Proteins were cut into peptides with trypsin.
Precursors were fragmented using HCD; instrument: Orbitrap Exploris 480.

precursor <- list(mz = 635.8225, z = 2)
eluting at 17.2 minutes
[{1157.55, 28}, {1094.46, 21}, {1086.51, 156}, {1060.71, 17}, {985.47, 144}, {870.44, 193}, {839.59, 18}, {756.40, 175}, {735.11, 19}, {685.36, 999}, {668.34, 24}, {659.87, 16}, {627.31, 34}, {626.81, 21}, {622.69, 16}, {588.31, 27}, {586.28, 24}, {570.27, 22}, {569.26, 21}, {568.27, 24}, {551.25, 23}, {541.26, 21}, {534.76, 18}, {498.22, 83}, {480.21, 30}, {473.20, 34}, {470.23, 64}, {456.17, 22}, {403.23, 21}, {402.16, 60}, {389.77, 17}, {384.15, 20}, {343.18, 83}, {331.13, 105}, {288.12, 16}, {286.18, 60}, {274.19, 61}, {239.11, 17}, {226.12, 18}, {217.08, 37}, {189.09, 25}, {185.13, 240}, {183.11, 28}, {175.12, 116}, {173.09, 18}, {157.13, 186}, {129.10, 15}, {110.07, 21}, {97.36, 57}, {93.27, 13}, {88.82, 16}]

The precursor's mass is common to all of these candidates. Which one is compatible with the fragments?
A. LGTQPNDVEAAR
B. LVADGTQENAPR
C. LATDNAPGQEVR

Choice C, LATDNAPGQEVR.

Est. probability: 0.99
Fragment assignments: 175.12 y(1)+; 274.19 y(2)+; 403.23 y(3)+; 588.31 y(5)+; 685.36 y(6)+; 343.18 y(6)++; 756.40 y(7)+; 870.44 y(8)+; 985.47 y(9)+; 1086.51 y(10)+; 1157.55 y(11)+; 185.13 b(2)+; 286.18 b(3)+; 586.28 b(6)+; 668.34 y(6)-NH3+; 534.76 y(10)-H2O++; 570.27 y(11)-H2O++; 498.22 b(5)-NH3+; 568.27 b(6)-H2O+; 569.26 b(6)-NH3+; 157.13 a(2)+; 626.81 precursor-H2O++; 627.31 precursor-NH3++; 173.09 AT internal; 189.09 TD-CO internal; 217.08 TD internal; 226.12 APG internal; 288.12 ATD internal; 331.13 TDN internal; 402.16 ATDN internal